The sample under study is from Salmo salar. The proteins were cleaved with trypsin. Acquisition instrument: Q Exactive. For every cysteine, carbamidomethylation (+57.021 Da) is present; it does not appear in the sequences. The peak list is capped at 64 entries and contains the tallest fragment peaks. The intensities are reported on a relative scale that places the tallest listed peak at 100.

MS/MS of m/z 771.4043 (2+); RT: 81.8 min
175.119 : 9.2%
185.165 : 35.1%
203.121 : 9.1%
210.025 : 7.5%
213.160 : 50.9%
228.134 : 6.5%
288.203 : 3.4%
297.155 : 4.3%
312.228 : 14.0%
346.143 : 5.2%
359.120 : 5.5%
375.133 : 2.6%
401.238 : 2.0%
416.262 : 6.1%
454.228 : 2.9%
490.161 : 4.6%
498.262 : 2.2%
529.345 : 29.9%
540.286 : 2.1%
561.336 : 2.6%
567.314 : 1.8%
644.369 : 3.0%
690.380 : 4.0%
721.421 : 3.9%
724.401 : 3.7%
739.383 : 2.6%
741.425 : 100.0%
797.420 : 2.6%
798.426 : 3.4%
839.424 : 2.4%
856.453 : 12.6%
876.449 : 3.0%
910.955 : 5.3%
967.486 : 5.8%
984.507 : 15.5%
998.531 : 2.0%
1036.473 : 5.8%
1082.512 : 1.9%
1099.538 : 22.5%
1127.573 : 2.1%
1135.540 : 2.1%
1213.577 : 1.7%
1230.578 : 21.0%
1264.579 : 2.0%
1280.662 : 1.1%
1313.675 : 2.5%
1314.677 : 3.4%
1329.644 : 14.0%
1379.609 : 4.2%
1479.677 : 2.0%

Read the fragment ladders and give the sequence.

The precursor at m/z 771.4043 with charge 2+ has a neutral mass of 1540.794 Da.

Series: y; read from: C-terminus; start: water plus a proton (19.018):
y1 175.119: +156.101 = R
y2 288.203: +113.084 = L/I
y3 416.262: +128.059 = Q
y4 529.345: +113.083 = L/I
y5 644.369: +115.024 = D
y6 741.425: +97.056 = P
y7 856.453: +115.028 = D
y8 984.507: +128.054 = Q
y9 1099.538: +115.031 = D
y10 1230.578: +131.040 = M
y11 1329.644: +99.066 = V
MH+ - last y ion: 212.16 = perhaps L/I + V (order unknown)

b series, N-terminal residue first, counted from a proton (1.007):
b2 213.160: +212.153 = perhaps L/I + V (order unknown)
b3 312.228: +99.068 = V

Sequence with mass gaps: [212.153]VMDQDPDLQLR. Any L could be I.

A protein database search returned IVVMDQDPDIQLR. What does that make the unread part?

Gap 212.153 -> IV (212.152)
Whole peptide: calculated 1540.792 Da, measured 1540.794.

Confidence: secure
Identified fragments: 175.12 y1, 185.17 a2, 213.16 b2, 288.20 y2, 312.23 b3, 346.14 int. VMD, 359.12 int. DQD, 375.13 int. MDQ, 416.26 y3, 454.23 int. PDIQ, 490.16 int. MDQD, 529.35 y4, 540.29 b5-H2O, 567.31 int. PDIQL, 644.37 y5, 724.40 y6-NH3, 741.43 y6, 839.42 y7-NH3, 856.45 y7, 967.49 y8-NH3, 984.51 y8, 1082.51 y9-NH3, 1099.54 y9, 1230.58 y10, 1329.64 y11